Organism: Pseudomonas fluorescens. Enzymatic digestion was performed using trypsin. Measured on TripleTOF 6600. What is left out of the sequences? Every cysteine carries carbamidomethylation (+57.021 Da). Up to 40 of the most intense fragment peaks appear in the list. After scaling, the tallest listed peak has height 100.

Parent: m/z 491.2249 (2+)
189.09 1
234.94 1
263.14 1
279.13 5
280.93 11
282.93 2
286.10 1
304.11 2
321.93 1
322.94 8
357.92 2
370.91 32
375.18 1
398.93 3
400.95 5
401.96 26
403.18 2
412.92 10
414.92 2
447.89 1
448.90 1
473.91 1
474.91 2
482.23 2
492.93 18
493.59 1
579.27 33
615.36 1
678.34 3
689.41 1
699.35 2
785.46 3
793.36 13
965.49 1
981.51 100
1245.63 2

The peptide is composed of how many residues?
8 amino acid residues.

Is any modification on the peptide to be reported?
Nope.

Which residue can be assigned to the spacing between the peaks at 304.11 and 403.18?
A difference of 99.07 is observed; it matches valine (V), residue mass 99.07.

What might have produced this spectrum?
STDVPCFR
Reliability: very high
Alternatives: none

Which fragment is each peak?
189.09 -> b(2), 286.10 -> b(3)-H2O, 304.11 -> b(3), 375.18 -> a(4), 403.18 -> b(4), 579.27 -> y(4), 678.34 -> y(5), 793.36 -> y(6)

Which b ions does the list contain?
b2, b3 and b4.

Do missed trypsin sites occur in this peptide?
No missed cleavages.

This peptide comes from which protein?
Histidinol-phosphatase (DL347_01425, A0A7Z6QS65), residues 146 to 153; it is shared, with other genes numbering 39.

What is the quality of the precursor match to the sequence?
-3.4 ppm, based on a calculated m/z of 491.2266.